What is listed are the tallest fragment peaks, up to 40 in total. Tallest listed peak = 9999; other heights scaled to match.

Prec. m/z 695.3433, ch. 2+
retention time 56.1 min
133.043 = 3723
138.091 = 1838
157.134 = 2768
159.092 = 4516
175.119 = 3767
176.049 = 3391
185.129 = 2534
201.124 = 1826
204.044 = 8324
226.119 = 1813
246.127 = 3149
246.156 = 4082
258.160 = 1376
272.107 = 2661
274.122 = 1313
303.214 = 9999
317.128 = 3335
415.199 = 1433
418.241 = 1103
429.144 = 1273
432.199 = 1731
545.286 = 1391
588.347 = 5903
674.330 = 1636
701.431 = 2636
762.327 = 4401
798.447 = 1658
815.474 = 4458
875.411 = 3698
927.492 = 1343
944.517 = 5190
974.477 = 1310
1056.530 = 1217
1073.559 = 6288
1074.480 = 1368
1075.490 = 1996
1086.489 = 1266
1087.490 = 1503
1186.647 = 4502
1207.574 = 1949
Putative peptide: [+43.0058]-C[+57.0215]LEENLGIDKR (confidence 99%)
Modifications: carbamylation on the N-terminus and carbamidomethylation on C1
Chemical formula: C56H96N18O21S
Monoisotopic mass: 1388.6718 Da
Precursor error: +0.2 ppm
Matched intensity: 56%
Backbone bonds with an ion: 9 of 10
Protein match: Excitatory amino acid transporter 2 (SLC1A2, P43004)
Residues: 374-384
Stretches of unproven order: G7-I8
Annotation:
* 133.043 = imm. C(cam)
* 175.119 = y1
* 176.049 = a1
* 204.044 = b1
* 303.214 = y2
* 317.128 = b2
* 418.241 = y3
* 588.347 = y5
* 701.431 = y6
* 798.447 = y7-NH3
* 815.474 = y7
* 927.492 = y8-NH3
* 944.517 = y8
* 1056.530 = y9-NH3
* 1073.559 = y9
* 1186.647 = y10

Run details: Organism: Homo sapiens. Recorded for this sample: clinical group: histologically normal; time: adult; material: spinal cord; extract: basic reversed-phase peptide fractionation; method: basic reversed-phase fractionation, LTQ Orbitrap Elite; fraction: 01. For digestion, trypsin was used. Fragmentation method: HCD.